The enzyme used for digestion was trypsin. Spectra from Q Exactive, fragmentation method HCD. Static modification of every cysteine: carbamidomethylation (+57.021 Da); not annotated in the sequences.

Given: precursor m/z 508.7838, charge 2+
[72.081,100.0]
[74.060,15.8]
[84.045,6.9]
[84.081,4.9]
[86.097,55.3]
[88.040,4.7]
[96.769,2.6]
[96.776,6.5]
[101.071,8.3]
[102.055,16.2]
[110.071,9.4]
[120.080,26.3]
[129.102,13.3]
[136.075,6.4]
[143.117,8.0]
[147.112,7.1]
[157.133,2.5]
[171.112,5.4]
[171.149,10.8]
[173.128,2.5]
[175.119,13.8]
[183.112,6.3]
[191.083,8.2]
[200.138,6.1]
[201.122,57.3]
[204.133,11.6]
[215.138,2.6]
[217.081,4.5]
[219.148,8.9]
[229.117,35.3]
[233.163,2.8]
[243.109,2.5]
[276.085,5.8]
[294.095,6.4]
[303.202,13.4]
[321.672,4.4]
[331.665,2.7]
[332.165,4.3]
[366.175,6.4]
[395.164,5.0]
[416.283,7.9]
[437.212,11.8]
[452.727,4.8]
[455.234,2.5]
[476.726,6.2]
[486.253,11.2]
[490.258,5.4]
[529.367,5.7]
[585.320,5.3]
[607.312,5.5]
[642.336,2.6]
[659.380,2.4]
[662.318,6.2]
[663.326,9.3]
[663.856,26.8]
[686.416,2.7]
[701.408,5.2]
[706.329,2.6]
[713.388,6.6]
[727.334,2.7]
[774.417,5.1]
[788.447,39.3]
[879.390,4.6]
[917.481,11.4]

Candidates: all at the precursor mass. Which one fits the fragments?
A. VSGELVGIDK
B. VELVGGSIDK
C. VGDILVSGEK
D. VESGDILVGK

The answer is VESGDILVGK, option D. Ion types: b and y; matched: 5 for A, 5 for B, 2 for C and 9 for D.

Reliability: almost certain, 99%
Peak identities:
72.08  Imm-V
84.05  Imm-E-H2O
84.08  Imm-K-NH3
86.10  Imm-L/I
88.04  Imm-D
102.06  Imm-E
129.10  y1-H2O
147.11  y1
201.12  a2
204.13  y2
217.08  internal ES
229.12  b2
303.20  y3
416.28  y4
529.37  y5
701.41  y7
788.45  y8
917.48  y9